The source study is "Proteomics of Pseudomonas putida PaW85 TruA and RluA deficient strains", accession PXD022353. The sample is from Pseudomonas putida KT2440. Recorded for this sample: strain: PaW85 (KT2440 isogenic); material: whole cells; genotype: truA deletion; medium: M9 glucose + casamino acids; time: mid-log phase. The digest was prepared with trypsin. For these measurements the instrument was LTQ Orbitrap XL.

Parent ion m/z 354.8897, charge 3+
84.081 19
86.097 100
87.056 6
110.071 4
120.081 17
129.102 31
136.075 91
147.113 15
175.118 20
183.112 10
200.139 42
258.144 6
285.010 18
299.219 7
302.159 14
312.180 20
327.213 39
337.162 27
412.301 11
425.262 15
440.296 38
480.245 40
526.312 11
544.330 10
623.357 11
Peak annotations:
86.097 → L/I immonium
110.071 → H immonium
175.118 → y1
299.219 → a3
312.180 → y2
327.213 → b3
412.301 → a4
425.262 → y3
440.296 → b4
526.312 → y4
623.357 → y5
Match: RAVLPTLHR
Est. probability: 99%
Modifications: none; Chemical formula: C47H83N17O11; Matched intensity: 44%; Bonds covered: 6 of 8; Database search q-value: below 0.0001; Species: Pseudomonas putida; Neutral mass: 1061.647 Da